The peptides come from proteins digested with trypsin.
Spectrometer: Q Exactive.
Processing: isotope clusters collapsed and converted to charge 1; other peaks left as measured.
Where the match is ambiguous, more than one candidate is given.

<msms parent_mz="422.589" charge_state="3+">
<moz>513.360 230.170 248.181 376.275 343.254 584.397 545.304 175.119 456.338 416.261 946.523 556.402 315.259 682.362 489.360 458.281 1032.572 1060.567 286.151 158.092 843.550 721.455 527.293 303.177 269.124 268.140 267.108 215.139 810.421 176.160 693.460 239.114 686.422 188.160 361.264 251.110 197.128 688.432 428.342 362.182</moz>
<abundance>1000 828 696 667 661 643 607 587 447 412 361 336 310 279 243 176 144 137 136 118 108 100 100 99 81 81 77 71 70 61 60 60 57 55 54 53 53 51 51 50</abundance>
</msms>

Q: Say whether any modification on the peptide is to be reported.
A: Yes. Modification(s): a TMT 6/10/11-plex tag on the N-terminus.

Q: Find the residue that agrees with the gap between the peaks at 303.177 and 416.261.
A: Spacing 113.084 -> leucine or isoleucine (L/I), residue mass 113.084.

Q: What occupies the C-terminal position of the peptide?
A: It is arginine (R).

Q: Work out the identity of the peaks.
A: 175.12 y1, 303.18 y2, 416.26 y3, 545.30 y4, 682.36 y5, 810.42 y7, 343.25 b1, 456.34 b2, 513.36 b3, 584.40 b4, 721.46 b5, 158.09 y1-17, 286.15 y2-17, 527.29 y4-18, 315.26 a1, 428.34 a2, 556.40 a4, 693.46 a5, 239.11 int. HE-28, 267.11 int. HE, 230.17 tag ion

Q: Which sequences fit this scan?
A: [TMT6plex]-LLGAHEIQR (very strong, 99%)

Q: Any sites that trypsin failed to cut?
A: None present.

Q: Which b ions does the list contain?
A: b1, b2, b3, b4 and b5.